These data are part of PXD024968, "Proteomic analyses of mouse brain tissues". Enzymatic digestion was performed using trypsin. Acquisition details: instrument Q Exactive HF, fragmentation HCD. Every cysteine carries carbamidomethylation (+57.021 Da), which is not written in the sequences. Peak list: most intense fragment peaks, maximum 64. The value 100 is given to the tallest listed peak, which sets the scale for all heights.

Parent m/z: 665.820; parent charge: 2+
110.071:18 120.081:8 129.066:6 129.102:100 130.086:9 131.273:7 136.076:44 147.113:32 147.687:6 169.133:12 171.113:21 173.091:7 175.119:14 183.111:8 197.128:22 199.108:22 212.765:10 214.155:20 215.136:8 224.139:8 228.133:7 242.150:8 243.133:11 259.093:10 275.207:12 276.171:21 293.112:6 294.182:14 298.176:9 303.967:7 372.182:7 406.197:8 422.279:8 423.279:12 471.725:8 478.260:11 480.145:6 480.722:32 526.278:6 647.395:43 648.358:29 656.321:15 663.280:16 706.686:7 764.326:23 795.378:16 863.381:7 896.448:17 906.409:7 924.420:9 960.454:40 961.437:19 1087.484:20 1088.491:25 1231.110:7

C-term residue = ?
R, arginine.

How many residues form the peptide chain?
Residue count: 12.

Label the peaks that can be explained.
- y1, 175.119
- y5, 663.280
- y6, 764.326
- y7, 863.381
- y8, 960.454
- y8++, 480.722
- b2, 173.091
- y8-CH4SO, 896.448
- y8-H2O++, 471.725
- a3, 242.150

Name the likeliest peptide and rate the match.
1. ATPTPVTPDM[+15.9949]ER - secure, 99%

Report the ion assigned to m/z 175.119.
Ion: y1. m/z: 175.119. Corresponds to the last residue (R), charge 1+.

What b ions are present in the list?
b2.

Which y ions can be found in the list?
y1, y5, y6, y7 and y8.

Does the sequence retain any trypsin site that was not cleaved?
No, none.